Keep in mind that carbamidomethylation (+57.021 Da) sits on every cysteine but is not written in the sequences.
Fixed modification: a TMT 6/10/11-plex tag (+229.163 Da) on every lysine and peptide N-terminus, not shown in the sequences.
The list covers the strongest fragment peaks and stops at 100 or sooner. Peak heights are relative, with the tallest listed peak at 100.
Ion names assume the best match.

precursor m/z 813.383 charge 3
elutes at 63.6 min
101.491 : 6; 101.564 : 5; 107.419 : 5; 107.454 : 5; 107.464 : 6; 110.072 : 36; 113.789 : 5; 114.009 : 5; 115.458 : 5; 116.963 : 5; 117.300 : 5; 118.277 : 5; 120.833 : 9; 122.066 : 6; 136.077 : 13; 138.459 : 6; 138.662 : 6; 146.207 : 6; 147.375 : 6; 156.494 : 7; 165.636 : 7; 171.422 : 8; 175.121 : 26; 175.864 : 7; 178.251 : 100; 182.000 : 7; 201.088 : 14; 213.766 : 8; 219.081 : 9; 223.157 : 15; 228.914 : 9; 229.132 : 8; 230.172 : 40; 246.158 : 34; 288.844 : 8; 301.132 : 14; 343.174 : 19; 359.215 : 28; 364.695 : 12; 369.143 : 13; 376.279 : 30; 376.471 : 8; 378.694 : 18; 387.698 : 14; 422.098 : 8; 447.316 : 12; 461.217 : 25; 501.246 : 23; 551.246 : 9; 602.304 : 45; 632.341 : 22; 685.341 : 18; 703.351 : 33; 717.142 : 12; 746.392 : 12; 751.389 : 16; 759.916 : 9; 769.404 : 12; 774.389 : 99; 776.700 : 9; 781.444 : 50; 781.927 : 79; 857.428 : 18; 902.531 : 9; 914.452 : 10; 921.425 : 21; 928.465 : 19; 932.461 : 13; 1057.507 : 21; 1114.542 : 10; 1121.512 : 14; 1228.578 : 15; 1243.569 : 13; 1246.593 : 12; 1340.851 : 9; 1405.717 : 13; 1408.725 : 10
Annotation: no ion series assigned
Proposed peptide: unknown

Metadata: Derived from Desulfitobacterium hafniense DCB-2. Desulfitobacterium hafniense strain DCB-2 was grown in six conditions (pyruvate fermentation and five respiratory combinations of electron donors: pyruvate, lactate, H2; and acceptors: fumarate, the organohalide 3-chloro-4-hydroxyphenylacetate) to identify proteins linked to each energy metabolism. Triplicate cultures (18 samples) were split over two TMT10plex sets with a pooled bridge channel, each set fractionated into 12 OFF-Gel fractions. Experimental condition: strain: DCB-2; material: cells; extract: OFF-Gel peptide fraction; fraction: 01. The digest was prepared with trypsin. These are HCD spectra acquired on Orbitrap Fusion Lumos.